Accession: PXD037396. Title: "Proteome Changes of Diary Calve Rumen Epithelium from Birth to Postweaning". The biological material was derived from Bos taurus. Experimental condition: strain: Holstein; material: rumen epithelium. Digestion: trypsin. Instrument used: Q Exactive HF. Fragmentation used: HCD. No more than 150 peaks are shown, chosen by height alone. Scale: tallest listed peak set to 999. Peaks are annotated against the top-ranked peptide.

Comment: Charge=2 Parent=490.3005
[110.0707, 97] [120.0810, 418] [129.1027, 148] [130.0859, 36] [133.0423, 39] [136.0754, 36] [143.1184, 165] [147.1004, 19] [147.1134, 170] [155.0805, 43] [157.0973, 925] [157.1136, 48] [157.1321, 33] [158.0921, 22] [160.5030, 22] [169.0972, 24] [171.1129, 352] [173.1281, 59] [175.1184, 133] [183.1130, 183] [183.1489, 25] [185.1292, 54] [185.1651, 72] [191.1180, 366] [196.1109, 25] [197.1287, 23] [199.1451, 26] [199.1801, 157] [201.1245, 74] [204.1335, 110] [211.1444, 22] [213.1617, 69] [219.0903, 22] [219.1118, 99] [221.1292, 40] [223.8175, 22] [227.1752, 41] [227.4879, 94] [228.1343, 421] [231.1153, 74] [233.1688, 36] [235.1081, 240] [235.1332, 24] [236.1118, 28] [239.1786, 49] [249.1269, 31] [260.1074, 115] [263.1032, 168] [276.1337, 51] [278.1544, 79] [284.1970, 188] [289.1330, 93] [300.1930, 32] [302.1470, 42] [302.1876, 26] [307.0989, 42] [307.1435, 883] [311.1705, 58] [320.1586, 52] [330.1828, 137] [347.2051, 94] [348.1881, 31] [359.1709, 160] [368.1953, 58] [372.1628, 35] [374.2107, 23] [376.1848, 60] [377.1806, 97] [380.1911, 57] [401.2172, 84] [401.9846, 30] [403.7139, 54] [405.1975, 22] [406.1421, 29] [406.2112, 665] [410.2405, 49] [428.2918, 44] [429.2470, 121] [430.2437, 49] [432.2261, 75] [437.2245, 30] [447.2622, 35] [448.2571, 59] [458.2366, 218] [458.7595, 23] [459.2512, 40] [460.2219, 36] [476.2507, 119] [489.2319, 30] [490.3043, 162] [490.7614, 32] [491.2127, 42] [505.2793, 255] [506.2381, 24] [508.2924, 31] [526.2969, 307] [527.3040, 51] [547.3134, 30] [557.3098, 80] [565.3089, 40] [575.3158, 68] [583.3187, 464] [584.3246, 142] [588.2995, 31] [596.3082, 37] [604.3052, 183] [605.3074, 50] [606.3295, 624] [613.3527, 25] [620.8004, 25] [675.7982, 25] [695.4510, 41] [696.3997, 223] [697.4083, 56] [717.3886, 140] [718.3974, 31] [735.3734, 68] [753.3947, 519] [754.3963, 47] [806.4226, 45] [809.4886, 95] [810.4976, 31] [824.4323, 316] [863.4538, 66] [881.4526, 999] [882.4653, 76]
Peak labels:
147.1134: y1
204.1335: y2
429.2470: y5
526.2969: y6
583.3187: y7
696.3997: y8
809.4886: y9
171.1129: b2
284.1970: b3
129.1027: y1-H2O
130.0859: y1-NH3
143.1184: a2
490.3043: prec^2
527.3040: y6 13C
584.3246: y7 13C
697.4083: y8 13C
810.4976: y9 13C
Ranking:
1) AVLLGPPGAGK - 99%
Modified residues: none; Theoretical neutral mass: 978.5862 Da; Explained intensity: 19%; Cleavages seen: 7 of 10; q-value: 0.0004; Protein match: Adenylate kinase 2, mitochondrial (AK2, P08166)
Likely interfering peptide: VGAFTVVC[+57.0215]K [z=2] - b2 157.0973, b3 228.1343, y2 307.1435, y3 406.2112, b5 476.2507, y4 505.2793, b6 575.3158, y5 606.3295, y6 753.3947, y7 824.4323, y8 881.4526